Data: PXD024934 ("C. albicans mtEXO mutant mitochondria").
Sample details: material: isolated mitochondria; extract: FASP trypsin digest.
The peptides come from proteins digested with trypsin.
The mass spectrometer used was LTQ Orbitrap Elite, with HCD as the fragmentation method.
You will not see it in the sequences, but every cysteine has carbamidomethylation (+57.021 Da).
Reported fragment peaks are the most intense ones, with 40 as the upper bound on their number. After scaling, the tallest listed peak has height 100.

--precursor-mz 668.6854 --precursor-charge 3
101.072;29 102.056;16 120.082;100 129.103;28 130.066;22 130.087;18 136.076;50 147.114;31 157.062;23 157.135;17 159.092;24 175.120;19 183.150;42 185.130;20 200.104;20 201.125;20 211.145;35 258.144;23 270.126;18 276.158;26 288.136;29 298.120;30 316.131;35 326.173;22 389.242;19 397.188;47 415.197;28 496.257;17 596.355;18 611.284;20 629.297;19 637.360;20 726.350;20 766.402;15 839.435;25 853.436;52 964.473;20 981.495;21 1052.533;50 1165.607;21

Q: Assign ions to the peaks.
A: {"101.072": "imm. Q", "102.056": "a1+", "120.082": "imm. F", "129.103": "y1-H2O+", "130.087": "y1-NH3+", "147.114": "y1+", "157.135": "int(IA-CO)", "159.092": "imm. W", "183.150": "int(PI-CO)", "185.130": "int(IA)", "200.104": "int(AQ)", "211.145": "int(PI)", "258.144": "y2-H2O+", "276.158": "y2+", "288.136": "a2+", "298.120": "b2-H2O+", "316.131": "b2+", "326.173": "int(DPI)", "389.242": "y3+", "397.188": "b3-H2O+", "415.197": "b3+", "496.257": "b4-H2O+", "611.284": "b5-H2O+", "629.297": "b5+", "637.360": "y5+", "726.350": "b6+", "766.402": "y6+", "839.435": "b7+", "853.436": "y7+", "964.473": "y8-NH3+", "981.495": "y8+", "1052.533": "y9+", "1165.607": "y10+"}

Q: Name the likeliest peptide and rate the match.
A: EWVVDPIIAQSETFIEK
Conf.: 99%

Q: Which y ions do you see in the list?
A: y1, y2, y3, y5, y6, y7, y8, y9 and y10.

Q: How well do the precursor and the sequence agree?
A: The expected m/z is 668.6823, making the error +4.6 ppm.

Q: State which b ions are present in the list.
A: b2, b3, b5, b6 and b7.